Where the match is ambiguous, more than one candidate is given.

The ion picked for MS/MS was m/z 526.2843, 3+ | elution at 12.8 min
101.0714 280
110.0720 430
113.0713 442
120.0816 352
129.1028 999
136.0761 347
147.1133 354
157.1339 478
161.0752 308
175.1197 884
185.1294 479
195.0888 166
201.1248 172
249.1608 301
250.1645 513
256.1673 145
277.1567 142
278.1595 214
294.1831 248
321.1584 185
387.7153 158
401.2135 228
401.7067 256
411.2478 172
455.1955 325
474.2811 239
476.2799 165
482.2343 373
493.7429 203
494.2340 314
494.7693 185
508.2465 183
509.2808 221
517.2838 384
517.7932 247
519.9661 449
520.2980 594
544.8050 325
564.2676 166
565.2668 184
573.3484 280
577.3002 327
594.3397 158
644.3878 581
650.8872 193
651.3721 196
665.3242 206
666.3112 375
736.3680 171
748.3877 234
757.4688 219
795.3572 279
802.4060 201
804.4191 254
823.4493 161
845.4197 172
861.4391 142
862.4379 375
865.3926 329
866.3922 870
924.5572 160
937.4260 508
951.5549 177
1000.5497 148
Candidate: KFTEAPVDADTVKR (60%); else something unlisted (40%)
Labelled peaks: 120.0816 imm F; 175.1197 y(1); 577.3002 b(5); 804.4191 y(7); 1000.5497 y(9)

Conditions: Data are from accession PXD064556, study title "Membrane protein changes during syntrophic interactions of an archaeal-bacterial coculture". The study covers Nitratidesulfovibrio vulgaris str. Hildenborough and Methanococcus maripaludis S2. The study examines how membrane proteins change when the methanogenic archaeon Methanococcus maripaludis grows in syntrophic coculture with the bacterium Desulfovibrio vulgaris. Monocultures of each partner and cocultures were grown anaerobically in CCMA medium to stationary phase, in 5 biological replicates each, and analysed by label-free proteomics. Conditions of this sample: material: whole cells; medium: CCMA medium, anaerobic, 37 °C; time: stationary phase. Proteins were digested with trypsin. Instrument and fragmentation method: Orbitrap Exploris 480, HCD.